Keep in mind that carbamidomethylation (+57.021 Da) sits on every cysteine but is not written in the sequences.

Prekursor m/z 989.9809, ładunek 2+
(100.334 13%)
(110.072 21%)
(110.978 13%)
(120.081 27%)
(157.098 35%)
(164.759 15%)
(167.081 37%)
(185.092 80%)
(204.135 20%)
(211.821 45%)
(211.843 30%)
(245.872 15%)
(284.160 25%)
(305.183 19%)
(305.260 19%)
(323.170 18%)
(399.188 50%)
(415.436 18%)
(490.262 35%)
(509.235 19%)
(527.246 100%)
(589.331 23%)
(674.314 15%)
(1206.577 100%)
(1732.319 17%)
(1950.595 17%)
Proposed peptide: (ac)-AAVDAGFVPNDYQVGQTGK
Conf.: highly likely, 85%
Modified residues: acetylation on the N-terminus; Molecular formula: C87H131N23O30; Calculated monoisotopic mass: 1977.9432 Da; Precursor mass error: +2.0 ppm; Matched intensity: 71%; Backbone bonds with an ion: 10 of 18; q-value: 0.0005; Measured neutral mass: 1977.947 Da
Marked peaks:
y11	1206.577
b6	527.246
b2	185.092
b4	399.188
b2-H2O	167.081
a2	157.098
y5	490.262
F immonium	120.081
b3	284.160
y6	589.331
y2	204.135
b6-H2O	509.235
y3	305.183
b7	674.314

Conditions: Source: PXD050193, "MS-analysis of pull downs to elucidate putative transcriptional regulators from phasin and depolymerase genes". The sample originates from Cupriavidus necator H16. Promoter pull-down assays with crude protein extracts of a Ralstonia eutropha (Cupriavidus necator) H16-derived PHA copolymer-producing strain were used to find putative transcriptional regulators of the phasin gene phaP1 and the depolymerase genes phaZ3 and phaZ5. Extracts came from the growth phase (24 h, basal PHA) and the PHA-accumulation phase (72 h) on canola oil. Conditions of this sample: strain: Re2058/pCB113 (derived from H16); material: promoter pull-down eluate from crude protein extract; medium: mineral salts medium with canola oil and urea; treatment: promoter DNA pull-down. Digest: trypsin. Measurements were performed with Q Exactive HF as the instrument. The software merged each recognised isotope cluster into one peak at charge 1.